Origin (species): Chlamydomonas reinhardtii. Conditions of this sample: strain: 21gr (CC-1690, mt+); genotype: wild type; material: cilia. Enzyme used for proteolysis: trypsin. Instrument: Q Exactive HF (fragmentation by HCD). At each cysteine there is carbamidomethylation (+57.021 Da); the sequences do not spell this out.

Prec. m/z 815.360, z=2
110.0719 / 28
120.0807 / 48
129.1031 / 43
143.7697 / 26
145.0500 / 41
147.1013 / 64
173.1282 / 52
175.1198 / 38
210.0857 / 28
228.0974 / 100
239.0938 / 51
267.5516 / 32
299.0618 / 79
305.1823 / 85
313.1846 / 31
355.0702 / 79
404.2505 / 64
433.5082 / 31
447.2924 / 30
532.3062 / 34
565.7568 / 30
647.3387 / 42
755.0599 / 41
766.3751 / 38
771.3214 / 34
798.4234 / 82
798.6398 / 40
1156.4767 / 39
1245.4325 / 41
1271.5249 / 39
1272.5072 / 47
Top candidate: GTSLDSDCFDQVGTK
Confidence in the match: 90%
PTMs: only the fixed ones
Formula: C66H104N18O28S
Cleavages seen: 6 of 14
From protein: Calcium/calmodulin-dependent protein kinase II association-domain domain-containing protein (CHLRE_16g661850v5, A0A2K3CTK5)
Position in protein: 75-89
Residues whose order the peaks leave open: G1-L4, S6-F9, G13-K15
Identified fragments: 120.0807 immonium F, 129.1031 y1-H2O, 228.0974 b3-H2O, 305.1823 y3, 404.2505 y4, 532.3062 y5, 647.3387 y6, 1156.4767 y10, 1271.5249 y11